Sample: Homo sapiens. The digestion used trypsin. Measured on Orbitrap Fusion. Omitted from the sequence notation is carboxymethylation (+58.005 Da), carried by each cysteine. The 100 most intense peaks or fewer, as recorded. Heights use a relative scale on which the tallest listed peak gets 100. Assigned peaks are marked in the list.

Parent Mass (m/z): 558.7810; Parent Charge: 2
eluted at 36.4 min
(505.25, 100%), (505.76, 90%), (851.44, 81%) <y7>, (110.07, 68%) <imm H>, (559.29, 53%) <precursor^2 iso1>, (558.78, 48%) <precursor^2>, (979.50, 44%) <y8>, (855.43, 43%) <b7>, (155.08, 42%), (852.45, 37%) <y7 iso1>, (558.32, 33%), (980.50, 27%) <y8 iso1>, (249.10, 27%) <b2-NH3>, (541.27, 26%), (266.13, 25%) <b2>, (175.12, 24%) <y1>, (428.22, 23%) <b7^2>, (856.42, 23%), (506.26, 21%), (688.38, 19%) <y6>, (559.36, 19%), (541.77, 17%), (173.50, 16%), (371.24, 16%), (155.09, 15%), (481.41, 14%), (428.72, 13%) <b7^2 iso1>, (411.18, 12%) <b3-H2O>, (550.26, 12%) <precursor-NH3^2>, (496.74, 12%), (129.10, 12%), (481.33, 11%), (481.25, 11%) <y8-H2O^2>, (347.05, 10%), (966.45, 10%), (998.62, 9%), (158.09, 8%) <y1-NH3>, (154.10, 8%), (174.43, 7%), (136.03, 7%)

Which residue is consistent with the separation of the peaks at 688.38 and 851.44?
For a gap of 163.06, the match is tyrosine (Y), with residue mass 163.06.

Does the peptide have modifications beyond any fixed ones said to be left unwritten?
None.

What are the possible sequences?
HQYNAQLSR (0.99)

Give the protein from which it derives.
Trichoplein keratin filament-binding protein (TCHP, Q9BT92), residues 276 to 284.